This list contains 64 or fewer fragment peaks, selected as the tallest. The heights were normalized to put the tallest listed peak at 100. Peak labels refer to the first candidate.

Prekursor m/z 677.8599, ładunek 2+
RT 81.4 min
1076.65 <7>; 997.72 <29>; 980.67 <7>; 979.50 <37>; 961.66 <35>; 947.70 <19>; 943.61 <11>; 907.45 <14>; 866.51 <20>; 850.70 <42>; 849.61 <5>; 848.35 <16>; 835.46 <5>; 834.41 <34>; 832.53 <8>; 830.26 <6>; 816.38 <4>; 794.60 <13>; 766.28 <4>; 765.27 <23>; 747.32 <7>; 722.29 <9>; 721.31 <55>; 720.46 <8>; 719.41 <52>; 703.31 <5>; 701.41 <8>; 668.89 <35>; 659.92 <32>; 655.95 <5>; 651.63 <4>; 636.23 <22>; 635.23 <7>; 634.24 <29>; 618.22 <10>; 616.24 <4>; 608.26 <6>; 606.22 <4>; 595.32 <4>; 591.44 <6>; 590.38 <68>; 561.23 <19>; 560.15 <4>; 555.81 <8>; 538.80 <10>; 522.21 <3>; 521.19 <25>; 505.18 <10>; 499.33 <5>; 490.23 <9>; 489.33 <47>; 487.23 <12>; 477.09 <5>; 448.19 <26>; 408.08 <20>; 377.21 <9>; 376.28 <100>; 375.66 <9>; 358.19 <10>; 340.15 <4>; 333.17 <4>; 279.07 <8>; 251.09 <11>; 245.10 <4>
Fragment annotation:
- y1, 376.28
- y2, 489.33
- y3, 590.38
- y4, 719.41
- y6²⁺, 499.33
- y7²⁺, 555.81
- b2, 245.10
- b3, 358.19
- b4, 505.18
- b5, 636.23
- b6, 765.27
- b8, 979.50
- y4-H2O, 701.41
- y5-H2O, 832.53
- b3-H2O, 340.15
- b4-H2O, 487.23
- b5-H2O, 618.22
- b6-H2O, 747.32
- b7-H2O, 848.35
- a5, 608.26
- precursor-H2O²⁺, 668.89
- y1 isotope, 377.21
- y2 isotope, 490.23
- y3 isotope, 591.44
- y4 isotope, 720.46
- b6 isotope, 766.28
- b8 isotope, 980.67
Best hit: EDIFMETLK[+229.1629] (confidence 99%)
Theoretical neutral mass: 1353.7053 Da
Error: -0.0 ppm
Matched intensity: 49%
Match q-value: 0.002
Species: Homo sapiens

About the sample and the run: The specimen is from Homo sapiens. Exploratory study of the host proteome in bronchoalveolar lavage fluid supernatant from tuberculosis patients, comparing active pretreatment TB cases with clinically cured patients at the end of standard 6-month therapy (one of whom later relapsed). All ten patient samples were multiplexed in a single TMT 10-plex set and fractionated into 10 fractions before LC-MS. Sample conditions: material: bronchoalveolar lavage fluid supernatant; mixed groups: active TB pretreatment and end of treatment in one TMT set; extract: albumin and IgG depleted, C18 StageTip fractionated peptides; fraction: fraction 2. Protease for the digest: trypsin. The instrument in this experiment was Orbitrap Fusion Lumos; ions were fragmented by CID. Fragments were measured at unit resolution, so match them within 0.5 m/z.